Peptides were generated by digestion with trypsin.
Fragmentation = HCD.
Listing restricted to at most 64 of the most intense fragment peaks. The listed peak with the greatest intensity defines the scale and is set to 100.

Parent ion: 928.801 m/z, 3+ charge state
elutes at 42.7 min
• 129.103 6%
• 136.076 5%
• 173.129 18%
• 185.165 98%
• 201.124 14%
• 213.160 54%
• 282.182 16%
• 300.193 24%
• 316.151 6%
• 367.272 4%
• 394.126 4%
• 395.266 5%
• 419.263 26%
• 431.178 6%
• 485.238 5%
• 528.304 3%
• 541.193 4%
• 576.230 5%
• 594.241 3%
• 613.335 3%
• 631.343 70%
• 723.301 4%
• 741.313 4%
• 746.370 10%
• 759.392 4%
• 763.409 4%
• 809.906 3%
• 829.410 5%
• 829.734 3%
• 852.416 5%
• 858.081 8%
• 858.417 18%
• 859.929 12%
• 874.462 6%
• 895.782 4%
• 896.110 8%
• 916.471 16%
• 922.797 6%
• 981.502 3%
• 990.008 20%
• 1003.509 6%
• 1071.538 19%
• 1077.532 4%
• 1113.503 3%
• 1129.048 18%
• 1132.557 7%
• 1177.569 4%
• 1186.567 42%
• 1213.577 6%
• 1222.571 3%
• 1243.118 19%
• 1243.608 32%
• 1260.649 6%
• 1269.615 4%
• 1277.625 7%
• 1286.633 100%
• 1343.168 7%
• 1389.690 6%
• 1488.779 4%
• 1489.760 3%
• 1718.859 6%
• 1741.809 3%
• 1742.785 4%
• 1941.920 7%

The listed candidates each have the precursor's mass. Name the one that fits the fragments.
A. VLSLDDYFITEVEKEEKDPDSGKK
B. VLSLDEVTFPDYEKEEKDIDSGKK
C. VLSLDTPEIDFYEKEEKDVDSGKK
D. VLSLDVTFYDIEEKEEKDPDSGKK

The answer is A, VLSLDDYFITEVEKEEKDPDSGKK. Per candidate, the matched b and y ions number 22 for A, 9 for B, 9 for C and 17 for D.

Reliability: secure, 99%
Ions assigned: 129.103 y1-H2O; 136.076 immonium Y; 173.129 int(LS-CO); 185.165 a2; 201.124 int(LS); 213.160 b2; 282.182 b3-H2O; 300.193 b3; 316.151 int(SLD); 394.126 int(DDY); 395.266 b4-H2O; 419.263 y4; 431.178 int(SLDD); 485.238 int(PDSGK); 528.304 b5; 541.193 int(DDYF); 613.335 y6-H2O; 631.343 y6; 746.370 y7; 858.081 y22+++; 858.417 y22+++ isotope; 859.929 y15++; 874.462 y8; 895.782 y23+++; 896.110 y23+++ isotope; 916.471 y16++; 922.797 prec-H2O+++; 990.008 y17++; 1003.509 y9; 1071.538 y18++; 1077.532 b18++; 1129.048 y19++; 1132.557 y10; 1177.569 y20-H2O++; 1186.567 y20++; 1243.118 y21++; 1260.649 y11; 1277.625 y22-H2O++; 1286.633 y22++; 1343.168 y23++; 1389.690 y12; 1718.859 y15